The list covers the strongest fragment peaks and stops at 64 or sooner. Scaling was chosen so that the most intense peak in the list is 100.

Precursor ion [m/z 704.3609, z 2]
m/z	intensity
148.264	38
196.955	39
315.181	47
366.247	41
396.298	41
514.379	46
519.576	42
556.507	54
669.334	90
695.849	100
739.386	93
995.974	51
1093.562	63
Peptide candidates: {"TGRPAADHEAQVR": "60%", "another sequence or form": "40%"}
Observed mass: 1406.707 Da
Fragment ions:
315.181 b3
669.334 b7
695.849 p-17^2+
739.386 y6

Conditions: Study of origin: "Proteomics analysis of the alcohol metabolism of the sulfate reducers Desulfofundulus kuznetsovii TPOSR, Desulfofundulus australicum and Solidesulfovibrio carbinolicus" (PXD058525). Recorded for this sample: material: cells; genotype: wild type; treatment: electron donor: methanol; dose: 20 mM; medium: sulfate basal medium with cobalt and vitamin B12; time: mid-exponential phase. The protease used was trypsin. The spectra come from Orbitrap Exploris 480, and fragmentation was by HCD.